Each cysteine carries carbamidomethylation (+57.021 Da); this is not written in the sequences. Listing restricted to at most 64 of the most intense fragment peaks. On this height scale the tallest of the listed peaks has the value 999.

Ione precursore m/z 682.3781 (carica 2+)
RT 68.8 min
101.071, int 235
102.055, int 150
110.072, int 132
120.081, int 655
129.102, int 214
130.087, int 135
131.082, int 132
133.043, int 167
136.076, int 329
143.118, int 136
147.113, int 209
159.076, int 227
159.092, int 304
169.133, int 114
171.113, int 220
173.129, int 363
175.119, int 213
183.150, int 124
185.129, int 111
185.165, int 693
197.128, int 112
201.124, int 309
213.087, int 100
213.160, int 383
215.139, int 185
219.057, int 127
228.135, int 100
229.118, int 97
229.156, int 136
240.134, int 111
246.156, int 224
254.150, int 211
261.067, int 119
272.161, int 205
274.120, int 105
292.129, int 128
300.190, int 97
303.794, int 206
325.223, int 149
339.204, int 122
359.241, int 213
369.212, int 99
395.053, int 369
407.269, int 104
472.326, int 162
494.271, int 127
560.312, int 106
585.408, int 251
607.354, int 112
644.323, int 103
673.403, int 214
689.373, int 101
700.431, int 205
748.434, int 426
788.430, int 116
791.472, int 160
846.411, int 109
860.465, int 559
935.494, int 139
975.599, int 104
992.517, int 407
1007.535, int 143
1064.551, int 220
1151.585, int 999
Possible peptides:
* VLSGFCDLILAR - 99%
Modified residues: only the fixed ones
Molecular formula: C61H102N16O17S
Calculated mass: 1362.7330 Da
Error: +6.4 ppm
Intensity explained: 41%
Cleavages seen: 10 of 11
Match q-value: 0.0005
Peak labels:
120.081 → imm F
133.043 → imm C(cam)
175.119 → y1
185.165 → a2
213.160 → b2
246.156 → y2
274.120 → int SGF-18
292.129 → int SGF
300.190 → b3
339.204 → b4-18
359.241 → y3
472.326 → y4
585.408 → y5
700.431 → y6
860.465 → y7
1007.535 → y8
1064.551 → y9
1151.585 → y10

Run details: Sample from Actinia fragacea. Sample details: extract: SDT buffer protein extract, trypsin digest. Proteolysis: trypsin. Run on Q Exactive HF, fragmented with HCD.